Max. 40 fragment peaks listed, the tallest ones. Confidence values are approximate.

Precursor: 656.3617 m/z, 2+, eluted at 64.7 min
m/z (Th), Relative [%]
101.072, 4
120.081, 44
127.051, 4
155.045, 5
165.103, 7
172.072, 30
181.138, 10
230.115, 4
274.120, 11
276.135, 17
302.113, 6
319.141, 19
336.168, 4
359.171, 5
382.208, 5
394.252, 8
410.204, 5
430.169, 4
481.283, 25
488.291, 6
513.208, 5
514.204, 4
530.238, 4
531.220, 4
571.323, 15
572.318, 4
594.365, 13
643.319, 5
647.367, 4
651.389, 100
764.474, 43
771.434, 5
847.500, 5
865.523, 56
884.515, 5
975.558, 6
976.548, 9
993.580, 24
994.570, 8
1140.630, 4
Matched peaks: 181.138 y1 +R(+6), 394.252 y4 +AAA, 481.283 y5 +S, 594.365 y6 +L, 651.389 y7 +G, 764.474 y8 +I, 865.523 y9 +T, 993.580 y10 +Q, 172.072 b2 +GN, 319.141 b3 +F, 976.548 y10-NH3, 488.291 y10-H2O²⁺, 155.045 b2-NH3, 302.113 b3-NH3, 430.169 b4-NH3, 530.238 b5-H2O, 531.220 b5-NH3, 643.319 b6-H2O, 230.115 int(QT), 276.135 int(FQ), 101.072 immonium Q, 120.081 immonium F
Top candidate: GNFQTIGLSAAAR(+6) (secure)
Modified residues: a heavy SILAC label on R13; Elemental formula: C50[13C]6H92N18O18; Precursor error: +3.8 ppm; Cleavages seen: 9 of 12; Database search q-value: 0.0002; Precursor neutral mass: 1310.709 Da; Residues the ladder does not order: G1-N2

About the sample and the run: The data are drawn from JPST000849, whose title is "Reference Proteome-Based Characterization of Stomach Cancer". The sample analysed here came from Homo sapiens. Gastric cancer cell lysates mixed with a heavy SILAC-labelled reference proteome, digested, peptides fractionated, and fractions analysed by LC-MS/MS on a Q Exactive. Sample conditions: strain: MKN-45; material: cells; health: stomach cancer; fraction: fraction 7. The peptides come from proteins digested with trypsin. The mass spectrometer used was Q Exactive, with HCD as the fragmentation method.